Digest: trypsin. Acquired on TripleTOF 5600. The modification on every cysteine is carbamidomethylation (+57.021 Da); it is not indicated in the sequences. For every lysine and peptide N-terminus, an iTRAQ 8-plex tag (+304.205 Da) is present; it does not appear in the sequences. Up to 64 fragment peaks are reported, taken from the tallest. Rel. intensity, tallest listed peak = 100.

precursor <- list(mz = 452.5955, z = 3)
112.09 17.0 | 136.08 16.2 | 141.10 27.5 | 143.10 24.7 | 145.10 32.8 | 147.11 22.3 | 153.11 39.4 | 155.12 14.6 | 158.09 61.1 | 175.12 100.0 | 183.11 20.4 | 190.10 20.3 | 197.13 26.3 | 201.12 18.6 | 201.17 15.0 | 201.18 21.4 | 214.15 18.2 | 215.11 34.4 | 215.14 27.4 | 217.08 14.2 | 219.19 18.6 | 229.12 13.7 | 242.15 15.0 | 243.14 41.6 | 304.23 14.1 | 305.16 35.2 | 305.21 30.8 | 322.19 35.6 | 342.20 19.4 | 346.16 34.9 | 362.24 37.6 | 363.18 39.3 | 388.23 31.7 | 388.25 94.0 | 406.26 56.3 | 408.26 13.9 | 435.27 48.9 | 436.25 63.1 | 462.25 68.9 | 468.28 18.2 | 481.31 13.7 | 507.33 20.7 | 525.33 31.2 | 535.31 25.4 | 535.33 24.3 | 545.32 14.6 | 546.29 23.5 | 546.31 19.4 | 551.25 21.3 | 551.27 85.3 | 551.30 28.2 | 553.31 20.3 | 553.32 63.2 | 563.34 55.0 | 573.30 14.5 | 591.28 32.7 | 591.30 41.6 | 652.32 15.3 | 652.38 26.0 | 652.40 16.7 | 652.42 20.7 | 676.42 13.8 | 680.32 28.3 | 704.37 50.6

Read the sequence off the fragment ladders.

Taking the precursor at m/z 452.5955 with its charge of 3+, we get a neutral mass of 1354.765 Da.

Reading from the C-terminal end, the y series starts at water plus a proton (19.018):
y1 175.12: +156.10 = R
y3 363.18: +188.06 = a gap, perhaps G + M, or S + T
y4 462.25: +99.07 = V
y5 591.28: +129.03 = E
y6 704.37: +113.09 = L/I
From the last y ion up to MH+: 651.40 = a gap, left open

b ions, from the N-terminus, starting at a proton (1.007):
b1 406.26: +405.25 = T with the terminal +304.21
b2 553.32: +147.06 = F
b3 652.40: +99.08 = V

These singly charged ions give only part of the sequence: TFVLEV<gap 188.06>R. L stands for leucine or isoleucine, which have the same mass.

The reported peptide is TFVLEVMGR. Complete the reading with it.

188.06: MG, 188.062 by calculation
The whole peptide comes to 1354.759 Da, against 1354.765 measured.

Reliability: 99%
Ion assignments: {"y(1)": 175.12, "y(3)": 363.18, "y(4)": 462.25, "y(5)": 591.28, "y(6)": 704.37, "b(1)": 406.26, "b(2)": 553.32, "b(3)": 652.40, "y(1)-NH3": 158.09, "y(2)-NH3": 215.11, "y(3)-NH3": 346.16, "a(2)": 525.33, "internal VLE": 342.20, "imm(R-NH3)": 112.09, "tag ion": 305.21}